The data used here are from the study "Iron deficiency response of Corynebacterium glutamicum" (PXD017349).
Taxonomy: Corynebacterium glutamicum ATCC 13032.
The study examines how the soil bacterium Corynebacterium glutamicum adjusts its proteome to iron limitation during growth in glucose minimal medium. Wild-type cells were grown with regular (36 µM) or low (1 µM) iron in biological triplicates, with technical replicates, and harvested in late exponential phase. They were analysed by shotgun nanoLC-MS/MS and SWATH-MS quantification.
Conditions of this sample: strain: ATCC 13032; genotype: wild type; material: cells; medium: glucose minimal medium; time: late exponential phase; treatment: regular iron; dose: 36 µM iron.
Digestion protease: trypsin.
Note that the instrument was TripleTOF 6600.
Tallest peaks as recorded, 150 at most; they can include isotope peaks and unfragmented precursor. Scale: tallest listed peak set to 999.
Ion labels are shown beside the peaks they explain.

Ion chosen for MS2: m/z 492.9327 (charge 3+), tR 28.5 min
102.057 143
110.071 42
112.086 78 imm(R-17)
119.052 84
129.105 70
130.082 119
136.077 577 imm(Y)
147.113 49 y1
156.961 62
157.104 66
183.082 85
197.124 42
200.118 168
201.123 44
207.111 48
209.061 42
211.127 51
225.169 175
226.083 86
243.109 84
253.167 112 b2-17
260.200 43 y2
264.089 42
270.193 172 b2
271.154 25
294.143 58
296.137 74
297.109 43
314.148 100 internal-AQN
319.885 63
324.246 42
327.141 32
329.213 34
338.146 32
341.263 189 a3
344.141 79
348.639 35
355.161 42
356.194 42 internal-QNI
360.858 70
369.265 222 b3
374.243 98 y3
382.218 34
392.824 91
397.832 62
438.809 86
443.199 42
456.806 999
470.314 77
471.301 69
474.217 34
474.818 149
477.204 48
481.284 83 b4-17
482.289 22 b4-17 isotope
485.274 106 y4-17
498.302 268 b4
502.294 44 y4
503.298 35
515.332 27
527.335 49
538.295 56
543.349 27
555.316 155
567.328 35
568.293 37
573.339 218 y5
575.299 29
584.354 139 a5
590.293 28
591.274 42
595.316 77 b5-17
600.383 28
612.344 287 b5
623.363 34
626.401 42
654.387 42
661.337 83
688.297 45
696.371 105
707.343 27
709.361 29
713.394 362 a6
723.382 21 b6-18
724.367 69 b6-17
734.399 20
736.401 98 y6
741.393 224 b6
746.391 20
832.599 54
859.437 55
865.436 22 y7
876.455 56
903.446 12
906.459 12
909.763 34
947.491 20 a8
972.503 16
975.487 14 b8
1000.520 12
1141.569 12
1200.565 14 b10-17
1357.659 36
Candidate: RLVENEYAQNIK
Probability: 99%
PTMs: none
Bond coverage: 10 of 11
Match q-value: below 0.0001
Protein: DNA-directed RNA polymerase subunit beta' (rpoC, Q8NT25)
Residues: 459-470
Taxon: Corynebacterium glutamicum